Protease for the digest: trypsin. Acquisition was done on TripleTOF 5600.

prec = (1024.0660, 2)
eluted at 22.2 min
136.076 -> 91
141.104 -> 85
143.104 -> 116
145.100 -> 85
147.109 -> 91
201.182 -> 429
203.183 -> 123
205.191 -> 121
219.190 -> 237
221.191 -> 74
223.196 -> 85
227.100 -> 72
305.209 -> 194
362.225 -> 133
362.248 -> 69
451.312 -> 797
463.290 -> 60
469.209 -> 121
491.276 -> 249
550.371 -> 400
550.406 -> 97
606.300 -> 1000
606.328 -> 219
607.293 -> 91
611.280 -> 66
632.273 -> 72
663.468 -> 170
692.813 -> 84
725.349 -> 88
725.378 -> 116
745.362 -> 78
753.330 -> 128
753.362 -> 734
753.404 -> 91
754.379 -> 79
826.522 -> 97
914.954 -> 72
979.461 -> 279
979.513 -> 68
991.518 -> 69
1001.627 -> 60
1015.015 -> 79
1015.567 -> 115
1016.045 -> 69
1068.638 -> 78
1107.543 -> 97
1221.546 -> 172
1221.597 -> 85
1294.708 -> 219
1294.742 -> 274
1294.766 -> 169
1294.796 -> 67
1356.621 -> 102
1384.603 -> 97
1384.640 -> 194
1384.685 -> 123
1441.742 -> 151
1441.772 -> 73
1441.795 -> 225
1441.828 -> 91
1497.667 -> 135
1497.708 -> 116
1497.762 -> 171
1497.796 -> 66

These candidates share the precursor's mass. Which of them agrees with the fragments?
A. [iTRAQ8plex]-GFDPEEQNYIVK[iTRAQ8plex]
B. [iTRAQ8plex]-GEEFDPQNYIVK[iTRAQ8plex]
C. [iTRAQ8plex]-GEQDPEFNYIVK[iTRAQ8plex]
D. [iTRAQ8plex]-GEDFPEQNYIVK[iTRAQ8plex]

Answer: D
b and y ions matched to peaks: 9 for A, 10 for B, 8 for C and 14 for D.

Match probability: 99%
Labelled peaks:
136.076 Imm-Y
227.100 int. PE
305.209 tag ion
451.312 y1
463.290 a2
491.276 b2
606.300 b3
663.468 y3
725.378 a4
753.362 b4
826.522 y4
979.461 b6
1068.638 y6
1107.543 b7
1221.546 b8
1294.742 y8
1384.640 b9
1441.795 y9
1497.708 b10